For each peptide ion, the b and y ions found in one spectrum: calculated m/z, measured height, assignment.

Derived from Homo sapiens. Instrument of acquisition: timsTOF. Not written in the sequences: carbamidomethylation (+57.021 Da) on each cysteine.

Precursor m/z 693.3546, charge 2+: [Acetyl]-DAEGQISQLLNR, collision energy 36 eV
289.162/0.635 y_2+
402.246/0.348 y_3+
515.330/0.583 y_4+
543.205/0.652 b_5+
643.389/0.835 y_5+
971.563/0.374 y_8+
984.463/0.104 b_9+
1097.547/0.661 b_10+
1211.590/1.000 b_11+

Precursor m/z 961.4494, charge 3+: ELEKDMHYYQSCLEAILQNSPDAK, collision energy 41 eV
430.230/0.449 y_4+
493.269/0.609 y_9++
517.262/0.737 y_5+
523.734/0.474 b_8++
605.266/1.000 b_9++
615.298/0.212 b_5+
631.305/0.250 y_6+
712.811/0.570 b_11++
729.867/0.494 y_13++
759.363/0.570 y_7+
792.827/0.596 b_12++
872.447/0.474 y_8+
883.398/0.385 b_7+
913.890/0.295 b_14++
949.408/0.333 b_15++
985.531/0.353 y_9+
1005.950/0.359 b_16++
1046.461/0.256 b_8+
1056.568/0.321 y_10+
1062.492/0.282 b_17++
1183.543/0.410 b_19++
1185.611/0.340 y_11+
1192.038/0.058 y_20++
1209.525/0.295 b_9+
1333.099/0.494 b_22++

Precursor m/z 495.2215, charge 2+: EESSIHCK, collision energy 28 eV
307.143/0.613 y_2+
444.202/1.000 y_3+
557.286/0.406 y_4+
644.318/0.577 y_5+
683.299/0.811 b_6+
731.350/0.874 y_6+
860.393/0.577 y_7+

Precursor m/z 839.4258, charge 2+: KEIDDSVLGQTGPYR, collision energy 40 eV
593.304/1.000 y_5+
721.363/0.282 y_6+
778.384/0.119 y_7+
787.383/0.124 b_7+
891.468/0.198 y_8+
900.467/0.299 b_8+
990.537/0.203 y_9+
1192.596/0.435 y_11+
1307.623/0.141 y_12+
1420.707/0.220 y_13+

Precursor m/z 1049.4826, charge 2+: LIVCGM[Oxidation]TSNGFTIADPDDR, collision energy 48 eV
502.226/0.438 y_4+
617.253/0.917 y_5+
688.290/0.583 y_6+
690.331/0.365 b_6+
801.374/1.000 y_7+
902.421/0.344 y_8+
1049.475/0.833 b_10+
1049.490/0.948 y_9+
1555.669/0.490 y_14+

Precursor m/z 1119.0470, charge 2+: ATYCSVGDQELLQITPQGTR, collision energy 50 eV
496.186/0.798 b_4+
558.299/0.774 y_5+
659.347/0.845 y_6+
682.286/0.488 b_6+
739.308/0.702 b_7+
772.431/0.107 y_7+
900.490/1.000 y_8+
1013.574/0.714 y_9+
1111.436/0.143 b_10+
1126.658/0.464 y_10+
1255.700/0.512 y_11+
1337.604/0.643 b_12+

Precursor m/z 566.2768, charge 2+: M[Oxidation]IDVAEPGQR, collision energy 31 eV
376.154/0.634 b_3+
457.252/0.957 y_4+
546.259/0.807 b_5+
586.294/0.731 y_5+
657.331/1.000 y_6+
756.400/0.656 y_7+
871.427/0.882 y_8+

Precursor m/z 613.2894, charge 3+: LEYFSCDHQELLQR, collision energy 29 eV
243.134/0.424 b_2+
303.178/0.343 y_2+
393.727/0.453 y_6++
406.197/0.448 b_3+
416.262/0.488 y_3+
462.257/0.721 y_7++
519.770/0.436 y_8++
529.346/0.285 y_4+
599.785/0.779 y_9++
643.301/0.582 y_10++
658.388/0.372 y_5+
716.836/1.000 y_11++
786.447/0.546 y_6+
798.367/0.395 y_12++
862.888/0.413 y_13++
923.506/0.337 y_7+
1038.533/0.407 y_8+
1285.595/0.506 y_10+
1432.664/0.291 y_11+

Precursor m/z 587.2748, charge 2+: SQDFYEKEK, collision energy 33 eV
216.098/0.845 b_2+
331.125/0.472 b_3+
404.250/0.428 y_3+
533.293/1.000 y_4+
696.356/0.509 y_5+
770.299/0.292 b_6+
843.425/0.391 y_6+
958.452/0.304 y_7+

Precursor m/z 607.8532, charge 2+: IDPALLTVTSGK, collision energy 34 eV
229.118/0.383 b_2+
291.166/0.695 y_3+
392.214/0.418 y_4+
397.208/0.915 b_4+
491.282/0.369 y_5+
510.292/0.496 b_5+
592.330/1.000 y_6+
623.376/0.333 b_6+
705.414/0.475 y_7+
818.498/0.915 y_8+
823.492/0.085 b_8+
889.535/0.638 y_9+
986.588/0.170 y_10+
1101.615/0.255 y_11+

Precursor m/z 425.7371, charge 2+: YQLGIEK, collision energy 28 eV
292.129/0.616 b_2+
389.239/0.483 y_3+
405.213/0.497 b_3+
446.261/0.464 y_4+
462.235/0.219 b_4+
559.345/1.000 y_5+
687.404/0.762 y_6+

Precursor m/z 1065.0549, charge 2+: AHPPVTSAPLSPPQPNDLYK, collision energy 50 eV
306.156/1.000 b_3+
310.176/0.869 y_2+
423.260/0.726 y_3+
652.330/0.512 y_5+
749.383/0.643 y_6+
858.447/0.667 b_9+
877.441/0.964 y_7+
974.494/0.524 y_8+
1058.563/0.428 b_11+
1071.547/0.428 y_9+
1158.579/0.714 y_10+
1368.716/0.298 y_12+
1380.727/0.119 b_14+

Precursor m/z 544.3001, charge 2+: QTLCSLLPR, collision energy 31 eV
272.172/0.800 y_2+
498.340/0.609 y_4+
585.372/1.000 y_5+
745.403/0.209 y_6+
858.487/0.527 y_7+
959.534/0.236 y_8+

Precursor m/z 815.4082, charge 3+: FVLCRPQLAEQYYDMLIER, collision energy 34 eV
304.162/0.365 y_2+
417.246/0.260 y_3+
507.781/1.000 b_8++
530.330/0.307 y_4+
543.300/0.526 b_9++
551.766/0.271 y_8++
607.821/0.292 b_10++
615.795/0.396 y_9++
661.370/0.464 y_5+
671.850/0.396 b_11++
676.360/0.286 b_5+
753.382/0.302 b_12++
772.377/0.281 y_12++
776.397/0.406 y_6+
834.914/0.380 b_13++
892.427/0.411 b_14++
901.471/0.260 b_7+
939.460/0.453 y_7+
962.983/0.396 y_15++
1014.490/0.417 b_16++
1014.555/0.266 b_8+
1042.998/0.401 y_16++
1071.031/0.302 b_17++
1085.592/0.255 b_9+
1099.540/0.760 y_17++
1102.524/0.052 y_8+
1149.074/0.052 y_18++
1214.635/0.099 b_10+
1230.582/0.057 y_9+
1505.757/0.323 b_12+